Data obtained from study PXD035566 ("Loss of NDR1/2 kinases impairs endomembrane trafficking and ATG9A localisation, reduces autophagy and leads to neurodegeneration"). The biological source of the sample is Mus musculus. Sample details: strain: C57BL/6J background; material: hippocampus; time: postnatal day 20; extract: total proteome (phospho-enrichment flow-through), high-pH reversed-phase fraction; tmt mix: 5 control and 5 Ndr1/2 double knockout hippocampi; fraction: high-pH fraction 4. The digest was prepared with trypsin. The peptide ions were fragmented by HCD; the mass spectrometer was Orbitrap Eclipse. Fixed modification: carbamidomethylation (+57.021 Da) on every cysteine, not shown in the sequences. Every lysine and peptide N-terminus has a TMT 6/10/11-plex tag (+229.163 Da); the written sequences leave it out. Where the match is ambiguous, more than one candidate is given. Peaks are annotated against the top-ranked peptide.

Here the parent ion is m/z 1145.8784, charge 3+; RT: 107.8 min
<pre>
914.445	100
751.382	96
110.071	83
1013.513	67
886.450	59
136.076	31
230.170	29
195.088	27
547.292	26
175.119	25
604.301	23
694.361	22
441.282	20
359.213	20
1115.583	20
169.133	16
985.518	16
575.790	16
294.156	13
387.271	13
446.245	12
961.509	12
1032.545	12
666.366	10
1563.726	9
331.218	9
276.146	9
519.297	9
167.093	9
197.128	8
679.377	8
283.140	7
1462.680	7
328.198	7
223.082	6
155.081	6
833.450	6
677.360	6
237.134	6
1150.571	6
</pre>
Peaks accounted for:
y1 +R	175.119
y3 +LV	387.271
y5 +YE	679.377
b1 +E	359.213
b2 +S	446.245
b3 +T	547.292
b4 +F	694.361
b5 +G	751.382
b6 +Y	914.445
b7 +V	1013.513
b8 +H	1150.571
b8 2+	575.790
b9 2+ +G	604.301
y7-CH4SO	833.450
y9-CH4SO	961.509
y10-CH4SO	1032.545
a1	331.218
a3	519.297
a4	666.366
a6	886.450
a7	985.518
int(GP)	155.081
int(HG-CO)	167.093
int(PV-CO)	169.133
int(HG)	195.088
int(PV)	197.128
int(VH)	237.134
int(VHG)	294.156
H immonium	110.071
Y immonium	136.076
whole tag	230.170
Best match: ESTFGYVHGVSGPVVTACDM[Oxidation]AGAAM[Oxidation]YELVR - highly likely
Mods: oxidation on M20 and oxidation on M25; Elemental formula: C146[13C]4H232N37[15N]O48S3; Calculated monoisotopic mass: 3434.6148 Da; Error: -0.4 ppm; Bond coverage: 12 of 29; Protein match: V-type proton ATPase catalytic subunit A (Atp6v1a, P50516); Measured neutral mass: 3434.613 Da; Residues whose order the peaks leave open: V10-M25, Y26-E27, L28-V29